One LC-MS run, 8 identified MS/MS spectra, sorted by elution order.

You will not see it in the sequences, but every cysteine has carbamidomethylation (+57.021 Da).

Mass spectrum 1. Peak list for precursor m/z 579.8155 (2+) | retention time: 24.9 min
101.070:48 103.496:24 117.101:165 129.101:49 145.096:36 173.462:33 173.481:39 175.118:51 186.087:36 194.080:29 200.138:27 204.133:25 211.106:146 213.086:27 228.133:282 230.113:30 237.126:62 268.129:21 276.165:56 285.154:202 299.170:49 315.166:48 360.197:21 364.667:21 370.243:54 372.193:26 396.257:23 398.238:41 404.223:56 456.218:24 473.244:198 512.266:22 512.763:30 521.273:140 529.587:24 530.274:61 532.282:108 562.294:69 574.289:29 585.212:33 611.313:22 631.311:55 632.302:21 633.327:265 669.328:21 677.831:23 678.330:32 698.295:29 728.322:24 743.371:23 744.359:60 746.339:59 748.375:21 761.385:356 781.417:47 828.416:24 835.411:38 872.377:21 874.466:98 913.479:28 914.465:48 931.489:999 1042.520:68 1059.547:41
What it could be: {"VQGLQTQQTR": "99%"}
Mods: none
Monoisotopic mass: 1157.6153 Da
Precursor mass error: +1.0 ppm
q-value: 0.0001
Taxon: Labeo rohita
Observed mass: 1157.616 Da
Marked peaks: 101.070 Q immonium, 175.118 y1, 186.087 QG internal, 200.138 a2, 211.106 b2-NH3, 228.133 b2, 230.113 QT internal, 268.129 b3-NH3, 276.165 y2, 285.154 b3, 299.170 QGL internal, 370.243 a4, 372.193 y6-H2O²⁺, 398.238 b4, 404.223 y3, 521.273 y9-H2O²⁺, 530.274 y9²⁺, 532.282 y4, 633.327 y5, 743.371 y6-H2O, 744.359 y6-NH3, 761.385 y6, 874.466 y7, 913.479 y8-H2O, 914.465 y8-NH3, 931.489 y8, 1042.520 y9-NH3, 1059.547 y9

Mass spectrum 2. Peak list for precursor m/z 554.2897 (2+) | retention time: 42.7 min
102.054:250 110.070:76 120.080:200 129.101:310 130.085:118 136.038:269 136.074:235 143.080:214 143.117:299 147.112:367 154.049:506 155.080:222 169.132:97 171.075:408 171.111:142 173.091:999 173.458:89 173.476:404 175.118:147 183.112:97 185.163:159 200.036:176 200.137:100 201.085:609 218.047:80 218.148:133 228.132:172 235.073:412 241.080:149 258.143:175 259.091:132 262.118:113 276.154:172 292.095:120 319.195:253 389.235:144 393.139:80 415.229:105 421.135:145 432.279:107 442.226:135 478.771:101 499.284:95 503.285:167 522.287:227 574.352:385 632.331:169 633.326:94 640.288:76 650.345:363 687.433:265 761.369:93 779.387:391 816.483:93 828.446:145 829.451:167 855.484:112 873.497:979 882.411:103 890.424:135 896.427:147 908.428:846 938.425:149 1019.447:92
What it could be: {"SM(ox)GEIAALTAK": "99%"}
Mods: oxidation on M2
Monoisotopic mass: 1106.5642 Da
Precursor mass error: +0.6 ppm
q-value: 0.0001
Observed mass: 1106.565 Da
Marked peaks: 102.054 E immonium, 129.101 y1-H2O, 130.085 y1-NH3, 147.112 y1, 171.075 b2-CH4SO, 200.137 y2-H2O, 218.148 y2, 235.073 b2, 292.095 b3, 319.195 y3, 393.139 a4, 421.135 b4, 432.279 y4, 522.287 parent-CH4SO²⁺, 574.352 y6, 687.433 y7, 816.483 y8, 855.484 y9-H2O, 873.497 y9, 890.424 b9
Another precursor seems to contribute: AEEEFNIEK, 2+, precursor 554.76. Ions: 201.085 b2, 276.154 y2, 389.235 y3, 650.345 y5, 779.387 y6, 908.428 y7

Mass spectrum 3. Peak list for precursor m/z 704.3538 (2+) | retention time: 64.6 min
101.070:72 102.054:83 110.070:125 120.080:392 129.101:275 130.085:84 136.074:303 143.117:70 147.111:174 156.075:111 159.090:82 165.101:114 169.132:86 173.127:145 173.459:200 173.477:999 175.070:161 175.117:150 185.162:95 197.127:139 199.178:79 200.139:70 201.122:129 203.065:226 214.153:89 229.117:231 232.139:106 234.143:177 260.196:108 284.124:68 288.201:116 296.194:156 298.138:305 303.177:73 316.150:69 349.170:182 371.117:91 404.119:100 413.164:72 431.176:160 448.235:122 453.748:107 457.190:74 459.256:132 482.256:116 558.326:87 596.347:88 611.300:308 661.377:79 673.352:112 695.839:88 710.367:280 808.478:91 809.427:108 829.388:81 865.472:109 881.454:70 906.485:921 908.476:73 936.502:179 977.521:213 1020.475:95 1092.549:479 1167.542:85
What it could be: {"DSIDAPVVYVDSK": "99%"}
Mods: none
Monoisotopic mass: 1406.6929 Da
Precursor mass error: +0.1 ppm
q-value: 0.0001
Observed mass: 1406.693 Da
Marked peaks: 129.101 y1-H2O, 130.085 y1-NH3, 136.074 Y immonium, 147.111 y1, 169.132 PV-CO internal, 173.127 SI-CO internal, 175.070 a2, 197.127 PV internal, 201.122 SI internal, 203.065 b2, 229.117 ID internal, 234.143 y2, 284.124 DAP internal, 296.194 PVV internal, 298.138 b3-H2O, 316.150 b3, 349.170 y3, 413.164 b4-H2O, 431.176 b4, 448.235 y4, 453.748 y8²⁺, 459.256 PVVY internal, 558.326 PVVYV internal, 611.300 y5, 673.352 PVVYVD internal, 695.839 parent-NH3²⁺, 710.367 y6, 809.427 y7, 906.485 y8, 977.521 y9, 1092.549 y10

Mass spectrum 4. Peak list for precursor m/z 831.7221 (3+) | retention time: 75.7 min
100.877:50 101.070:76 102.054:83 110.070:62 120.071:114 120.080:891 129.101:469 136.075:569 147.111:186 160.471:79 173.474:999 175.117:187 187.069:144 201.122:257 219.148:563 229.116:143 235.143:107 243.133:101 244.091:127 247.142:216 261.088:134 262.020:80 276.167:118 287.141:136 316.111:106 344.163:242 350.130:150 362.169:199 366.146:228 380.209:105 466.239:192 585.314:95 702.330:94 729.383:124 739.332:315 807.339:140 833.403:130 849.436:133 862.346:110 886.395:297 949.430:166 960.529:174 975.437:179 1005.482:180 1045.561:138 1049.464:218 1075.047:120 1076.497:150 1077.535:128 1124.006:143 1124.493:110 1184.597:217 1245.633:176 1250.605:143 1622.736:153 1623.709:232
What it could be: {"FVDAYFKPYQGQYFTGDGAYR": "90%"}
Mods: none
Monoisotopic mass: 2492.1437 Da
Precursor mass error: +0.3 ppm
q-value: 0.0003
Taxon: Labeo rohita
Observed mass: 2492.144 Da
Marked peaks: 101.070 Q immonium, 120.080 F immonium, 136.075 Y immonium, 175.117 y1, 219.148 a2, 244.091 DGA internal, 247.142 b2, 344.163 b3-H2O, 350.130 DAY internal, 362.169 b3, 466.239 y4, 739.332 y7, 886.395 y8, 949.430 y16²⁺, 1049.464 y9, 1124.006 y19²⁺

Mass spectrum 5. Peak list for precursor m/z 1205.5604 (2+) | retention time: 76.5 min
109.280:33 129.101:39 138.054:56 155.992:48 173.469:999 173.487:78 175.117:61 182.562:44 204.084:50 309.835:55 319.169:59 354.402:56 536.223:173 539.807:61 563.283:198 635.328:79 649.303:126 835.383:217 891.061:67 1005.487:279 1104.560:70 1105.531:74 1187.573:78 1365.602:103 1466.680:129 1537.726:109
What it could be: {"IASEETNQATCTVGLWIGCGSR": "90%"}
Mods: only the fixed ones
Monoisotopic mass: 2409.1053 Da
Precursor mass error: +0.4 ppm
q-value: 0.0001
Taxon: Labeo rohita
Observed mass: 2409.106 Da
Marked peaks: 175.117 y1, 319.169 y3, 536.223 y5, 649.303 y6, 835.383 y7, 1005.487 y9, 1104.560 y10, 1466.680 y13, 1537.726 y14

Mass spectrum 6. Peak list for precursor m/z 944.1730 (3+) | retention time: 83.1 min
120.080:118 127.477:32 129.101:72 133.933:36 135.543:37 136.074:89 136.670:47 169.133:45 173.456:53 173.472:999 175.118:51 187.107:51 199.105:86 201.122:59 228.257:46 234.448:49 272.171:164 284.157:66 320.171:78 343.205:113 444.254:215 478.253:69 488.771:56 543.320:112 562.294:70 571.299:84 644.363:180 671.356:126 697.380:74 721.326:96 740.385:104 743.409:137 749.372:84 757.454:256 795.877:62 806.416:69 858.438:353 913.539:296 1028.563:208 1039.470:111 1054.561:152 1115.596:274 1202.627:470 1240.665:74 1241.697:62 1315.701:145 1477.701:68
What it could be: {"YRVPAGVDPVSVTSSLSSDGVLTVTAPR": "99%"}
Mods: none
Monoisotopic mass: 2829.4872 Da
Precursor mass error: +3.5 ppm
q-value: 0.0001
Taxon: Labeo rohita
Observed mass: 2829.497 Da
Marked peaks: 136.074 Y immonium, 175.118 y1, 187.107 VS internal, 201.122 b3-H2O²⁺, 272.171 y2, 284.157 PVS internal, 320.171 b2, 343.205 y3, 444.254 y4, 478.253 b9²⁺, 543.320 y5, 562.294 b11-H2O²⁺, 571.299 b11²⁺, 644.363 y6, 671.356 b13²⁺, 743.409 b7, 749.372 b15-H2O²⁺, 757.454 y7, 806.416 b16-NH3²⁺, 858.438 b8, 913.539 y9, 1028.563 y10, 1054.561 b10, 1115.596 y11, 1202.627 y12, 1240.665 b12, 1315.701 y13

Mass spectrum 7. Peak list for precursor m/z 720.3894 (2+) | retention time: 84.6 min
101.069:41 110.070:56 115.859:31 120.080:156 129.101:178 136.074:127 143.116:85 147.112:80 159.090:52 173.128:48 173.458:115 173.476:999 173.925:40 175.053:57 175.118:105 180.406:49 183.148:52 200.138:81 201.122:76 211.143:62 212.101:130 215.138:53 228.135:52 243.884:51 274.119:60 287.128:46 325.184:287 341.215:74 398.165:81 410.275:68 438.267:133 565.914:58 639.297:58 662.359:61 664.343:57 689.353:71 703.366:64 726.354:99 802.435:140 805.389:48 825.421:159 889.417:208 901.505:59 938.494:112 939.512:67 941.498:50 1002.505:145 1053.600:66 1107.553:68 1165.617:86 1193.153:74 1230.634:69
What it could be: {"LPNLLYLYM(ox)QR": "99%"}
Mods: oxidation on M9
Monoisotopic mass: 1438.7643 Da
Precursor mass error: -0.0 ppm
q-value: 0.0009
Observed mass: 1438.764 Da
Marked peaks: 101.069 Q immonium, 136.074 Y immonium, 175.118 y1, 183.148 a2, 211.143 b2, 325.184 b3, 341.215 NLL internal, 410.275 a4, 438.267 b4, 662.359 y5-CH4SO, 726.354 y5, 825.421 y6-CH4SO, 889.417 y6, 1002.505 y7

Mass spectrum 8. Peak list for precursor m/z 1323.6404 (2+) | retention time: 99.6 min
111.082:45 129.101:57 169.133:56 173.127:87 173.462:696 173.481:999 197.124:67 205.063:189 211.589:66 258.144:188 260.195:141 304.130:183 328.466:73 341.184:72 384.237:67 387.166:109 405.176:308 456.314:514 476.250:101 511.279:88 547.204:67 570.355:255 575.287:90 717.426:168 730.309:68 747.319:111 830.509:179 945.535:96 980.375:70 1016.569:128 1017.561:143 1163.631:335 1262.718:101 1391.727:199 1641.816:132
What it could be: {"TVGM(ox)VAGDEESYEVFADLFNPVIK": "99%"}
Mods: oxidation on M4
Monoisotopic mass: 2645.2571 Da
Precursor mass error: +3.5 ppm
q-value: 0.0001
Observed mass: 2645.266 Da
Marked peaks: 129.101 y1-H2O, 173.127 a2, 205.063 GM(ox) internal, 258.144 b3, 260.195 y2, 304.130 VGM(ox) internal, 387.166 b4-H2O, 405.176 b4, 456.314 y4, 570.355 y5, 575.287 b6, 717.426 y6, 747.319 b8, 830.509 y7, 945.535 y8, 1016.569 y9, 1163.631 y10, 1262.718 y11, 1391.727 y12, 1641.816 y14

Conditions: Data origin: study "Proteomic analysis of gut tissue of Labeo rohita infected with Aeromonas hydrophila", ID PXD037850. Source species: Labeo rohita. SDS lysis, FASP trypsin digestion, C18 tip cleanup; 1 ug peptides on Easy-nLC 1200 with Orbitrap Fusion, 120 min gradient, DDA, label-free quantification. Recorded for this sample: material: intestine tissue; treatment: vehicle (PBS injection); time: 48 hours post infection. Digestion was done with trypsin. Acquisition details: instrument Orbitrap Fusion, fragmentation HCD.